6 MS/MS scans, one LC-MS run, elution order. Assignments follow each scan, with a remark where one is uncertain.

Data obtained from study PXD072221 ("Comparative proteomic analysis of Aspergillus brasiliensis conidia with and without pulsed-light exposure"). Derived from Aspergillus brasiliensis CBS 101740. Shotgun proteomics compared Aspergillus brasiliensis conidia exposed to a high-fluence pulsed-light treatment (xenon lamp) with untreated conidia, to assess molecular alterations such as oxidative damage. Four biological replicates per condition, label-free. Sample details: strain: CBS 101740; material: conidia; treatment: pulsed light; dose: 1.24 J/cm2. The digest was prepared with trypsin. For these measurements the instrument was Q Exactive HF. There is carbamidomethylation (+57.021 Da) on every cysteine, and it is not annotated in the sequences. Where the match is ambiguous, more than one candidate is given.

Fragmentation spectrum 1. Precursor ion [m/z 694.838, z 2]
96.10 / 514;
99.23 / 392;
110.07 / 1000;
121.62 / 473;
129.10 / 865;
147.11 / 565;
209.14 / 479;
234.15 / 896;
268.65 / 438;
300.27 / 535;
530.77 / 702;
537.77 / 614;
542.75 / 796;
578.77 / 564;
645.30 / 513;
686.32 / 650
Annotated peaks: no assignments
Call: no peptide assigned

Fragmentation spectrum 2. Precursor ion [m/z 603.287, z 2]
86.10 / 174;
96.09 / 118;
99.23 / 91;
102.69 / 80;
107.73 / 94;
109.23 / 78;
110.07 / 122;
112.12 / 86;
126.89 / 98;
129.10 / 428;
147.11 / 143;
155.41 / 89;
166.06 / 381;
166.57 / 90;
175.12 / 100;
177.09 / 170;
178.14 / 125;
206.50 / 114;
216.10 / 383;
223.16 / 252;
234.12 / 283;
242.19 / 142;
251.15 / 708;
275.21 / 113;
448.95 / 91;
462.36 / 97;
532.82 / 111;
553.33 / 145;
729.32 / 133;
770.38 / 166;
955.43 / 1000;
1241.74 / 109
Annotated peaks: 955.43 -> y8; 251.15 -> b2; 223.16 -> a2; 86.10 -> Imm-L/I; 729.32 -> y6; 110.07 -> Imm-H; 175.12 -> y1
Call: LHPEYYNGGR (55%)

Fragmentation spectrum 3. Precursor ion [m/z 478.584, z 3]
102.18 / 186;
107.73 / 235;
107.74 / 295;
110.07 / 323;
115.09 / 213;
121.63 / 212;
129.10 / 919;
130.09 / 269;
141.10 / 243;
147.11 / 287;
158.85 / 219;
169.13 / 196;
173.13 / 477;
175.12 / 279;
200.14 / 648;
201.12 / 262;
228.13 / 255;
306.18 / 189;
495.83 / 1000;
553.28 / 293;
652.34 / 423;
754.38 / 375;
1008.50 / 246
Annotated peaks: 200.14 -> a2; 652.34 -> y5; 553.28 -> y10²⁺; 175.12 -> y1; 228.13 -> b2; 1008.50 -> y9
Call: NLTPGEAVYGEKR (90%)
Bond coverage: 5 of 12
Source protein: rRNA 2'-O-methyltransferase fibrillarin (ASPBRDRAFT_39489, A0A1L9URY4)

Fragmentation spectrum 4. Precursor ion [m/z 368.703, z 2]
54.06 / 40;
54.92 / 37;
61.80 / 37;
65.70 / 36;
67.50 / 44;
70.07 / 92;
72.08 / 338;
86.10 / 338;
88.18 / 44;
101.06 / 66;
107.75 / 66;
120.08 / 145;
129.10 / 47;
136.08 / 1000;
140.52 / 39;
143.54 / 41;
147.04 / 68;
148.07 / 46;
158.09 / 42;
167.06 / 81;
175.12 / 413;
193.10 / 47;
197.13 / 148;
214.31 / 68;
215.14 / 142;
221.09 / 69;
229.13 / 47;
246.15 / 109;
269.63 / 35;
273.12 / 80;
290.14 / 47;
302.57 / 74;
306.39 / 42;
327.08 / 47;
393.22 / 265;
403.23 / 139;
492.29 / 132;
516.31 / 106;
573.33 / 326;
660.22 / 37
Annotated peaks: no assignments
Call: unidentified

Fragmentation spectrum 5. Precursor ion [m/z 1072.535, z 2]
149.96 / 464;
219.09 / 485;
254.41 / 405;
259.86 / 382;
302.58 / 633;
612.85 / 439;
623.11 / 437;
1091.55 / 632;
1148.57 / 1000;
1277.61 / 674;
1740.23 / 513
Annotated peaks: 1148.57 -> y11; 1277.61 -> y12; 1091.55 -> y10
Call: DVPAVNASIEGPNGGDTIVYR (60%)

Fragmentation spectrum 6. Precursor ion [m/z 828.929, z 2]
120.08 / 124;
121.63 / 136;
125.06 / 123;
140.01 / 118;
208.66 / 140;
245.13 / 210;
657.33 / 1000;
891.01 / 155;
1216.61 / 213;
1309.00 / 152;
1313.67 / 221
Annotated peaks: 657.33 -> y13²⁺; 1313.67 -> y13; 1216.61 -> y12; 245.13 -> b2
Call: LMVPPGLLASGTDEEK (60%)